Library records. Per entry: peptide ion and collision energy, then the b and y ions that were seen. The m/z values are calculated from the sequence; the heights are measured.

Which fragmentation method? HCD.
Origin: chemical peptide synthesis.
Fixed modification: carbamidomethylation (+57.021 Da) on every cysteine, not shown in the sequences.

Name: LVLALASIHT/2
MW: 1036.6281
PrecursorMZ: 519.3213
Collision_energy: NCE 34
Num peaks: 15
120.066 1 y1
213.160 100 b2
257.124 73 y2
321.184 3 y6++
326.244 23 b3
370.208 9 y3
397.281 11 b4
413.245 1 y8++
457.241 18 y4
510.365 1 b5
528.278 29 y5
641.362 32 y6
712.399 35 y7
825.483 41 y8
924.551 3 y9

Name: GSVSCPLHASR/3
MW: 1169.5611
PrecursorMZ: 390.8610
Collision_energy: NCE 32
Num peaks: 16
145.061 8 b2
175.119 11 y1
235.627 16 y4++
244.129 1 b3
262.151 5 y2
292.169 4 y5++
333.188 19 y3
340.696 37 y6++
420.711 11 y7++
455.216 3 b9++
464.227 8 y8++
470.247 40 y4
583.331 13 y5
680.384 100 y6
840.414 5 y7
927.447 4 y8

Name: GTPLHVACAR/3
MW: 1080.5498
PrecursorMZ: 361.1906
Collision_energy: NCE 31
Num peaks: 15
159.076 31 b2
175.119 15 y1
203.597 2 y3++
239.116 2 y4++
246.156 11 y2
357.179 100 y6++
406.187 32 y3
413.721 19 y7++
418.708 13 b8++
462.248 21 y8++
477.224 94 y4
576.292 83 y5
713.351 44 y6
826.435 9 y7
836.408 2 b8

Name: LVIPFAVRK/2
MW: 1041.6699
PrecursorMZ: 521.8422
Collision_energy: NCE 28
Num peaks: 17
147.113 1 y1
213.160 67 b2
303.214 1 y2
310.698 1 y5++
326.244 9 b3
359.224 52 y6++
402.282 1 y3
415.766 33 y7++
423.297 1 b4
465.300 1 y8++
473.319 4 y4
620.388 6 y5
641.402 1 b6
717.441 100 y6
830.525 14 y7
896.572 1 b8
929.593 1 y8

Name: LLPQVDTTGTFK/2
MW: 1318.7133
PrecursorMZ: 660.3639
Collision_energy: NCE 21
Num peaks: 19
147.113 1 y1
227.175 3 b2
294.181 1 y2
324.228 1 b3
395.229 1 y3
452.287 1 b4
498.753 1 y9++
547.280 100 y10++
551.355 1 b5
553.298 1 y5
603.822 1 y11++
654.346 1 y6
666.382 1 b6
767.430 1 b7
769.373 1 y7
868.441 1 y8
996.500 1 y9
1093.552 6 y10
1173.615 1 b11

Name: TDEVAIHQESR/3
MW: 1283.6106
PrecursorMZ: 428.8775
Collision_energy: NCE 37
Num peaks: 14
175.119 19 y1
217.082 62 b2
262.151 51 y2
328.659 86 y5++
346.124 6 b3
385.201 10 y6++
391.194 22 y3
420.720 11 y7++
470.254 5 y8++
519.252 77 y4
656.311 100 y5
769.395 29 y6
840.432 46 y7
939.501 6 y8

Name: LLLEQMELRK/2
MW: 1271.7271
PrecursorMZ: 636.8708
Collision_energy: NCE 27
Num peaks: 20
147.113 10 y1
227.175 79 b2
303.214 9 y2
340.259 13 b3
416.298 11 y3
467.245 11 y7++
469.302 11 b4
523.787 100 y8++
545.341 12 y4
563.818 6 b9++
580.329 43 y9++
597.361 3 b5
676.381 28 y5
728.401 3 b6
804.440 42 y6
857.444 6 b7
933.482 58 y7
1046.566 68 y8
1126.629 5 b9
1159.650 5 y9

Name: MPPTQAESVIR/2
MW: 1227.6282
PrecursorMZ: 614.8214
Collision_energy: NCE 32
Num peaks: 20
175.119 4 y1
229.101 9 b2
288.203 1 y2
326.153 4 b3
387.271 1 y3
401.725 1 y7++
427.201 1 b4
452.248 1 y8++
474.303 4 y4
500.775 15 y9++
549.301 100 y10++
555.260 1 b5
603.346 4 y5
626.297 1 b6
674.383 9 y6
755.339 1 b7
802.442 7 y7
903.489 9 y8
1000.542 68 y9
1097.595 7 y10

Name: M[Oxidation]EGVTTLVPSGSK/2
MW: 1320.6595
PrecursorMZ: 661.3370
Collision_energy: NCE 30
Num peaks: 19
147.113 3 y1
234.145 2 y2
277.085 32 b2
291.166 3 y3
334.107 25 b3
378.198 4 y4
433.175 13 b4
475.251 100 y5
534.223 2 b5
574.320 18 y6
635.271 1 b6
687.404 12 y7
748.355 2 b7
788.451 21 y8
847.423 2 b8
889.499 56 y9
988.567 6 y10
1045.589 22 y11
1174.631 3 y12